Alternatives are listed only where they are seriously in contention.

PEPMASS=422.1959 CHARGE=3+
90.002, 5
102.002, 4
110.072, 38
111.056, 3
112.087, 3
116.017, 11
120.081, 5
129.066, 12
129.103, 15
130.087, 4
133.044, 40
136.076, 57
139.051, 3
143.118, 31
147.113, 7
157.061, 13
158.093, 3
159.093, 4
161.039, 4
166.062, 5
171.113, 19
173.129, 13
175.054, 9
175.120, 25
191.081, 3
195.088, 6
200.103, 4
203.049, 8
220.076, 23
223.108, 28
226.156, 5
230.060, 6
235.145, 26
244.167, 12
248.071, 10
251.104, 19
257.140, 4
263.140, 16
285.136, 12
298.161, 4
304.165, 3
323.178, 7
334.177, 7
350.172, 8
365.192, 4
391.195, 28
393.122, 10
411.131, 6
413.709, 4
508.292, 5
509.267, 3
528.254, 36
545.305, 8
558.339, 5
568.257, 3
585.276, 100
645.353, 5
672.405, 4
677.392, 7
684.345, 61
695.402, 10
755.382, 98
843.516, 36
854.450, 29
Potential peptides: {"C(cam)SYVAVGHSER": "confident, 99%"}
PTMs: carbamidomethylation on C1; Elemental formula: C52H81N17O18S; Calculated mass: 1263.5666 Da; Matched intensity: 74%; Protein match: Triosephosphate isomerase (tpiA2, A0ABY3ZA78); Location: 94-104; Measured neutral mass: 1263.566 Da
Fragment assignments:
175.120	y1 +R
304.165	y2 +E
391.195	y3 +S
528.254	y4 +H
585.276	y5 +G
684.345	y6 +V
755.382	y7 +A
854.450	y8 +V
248.071	b2 +C(cam)S
411.131	b3 +Y
158.093	y1-17
230.060	b2-18
393.122	b3-18
133.044	a1
220.076	a2
143.118	internal VA-28
171.113	internal VA
195.088	internal GH
223.108	internal SY-28
235.145	internal YV-28
251.104	internal SY
263.140	internal YV
334.177	internal YVA
350.172	internal SYV
365.192	internal AVGH
110.072	immonium H
112.087	immonium R-17
136.076	immonium Y

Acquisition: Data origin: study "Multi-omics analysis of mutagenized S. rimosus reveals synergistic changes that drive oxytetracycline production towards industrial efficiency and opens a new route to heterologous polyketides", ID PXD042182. Sample from Streptomyces rimosus subsp. rimosus. Experimental condition: material: cells. For digestion, trypsin was used. Mass spectrometer: Q Exactive HF. Where isotope peaks gave a fragment's charge, it was converted to its singly charged m/z.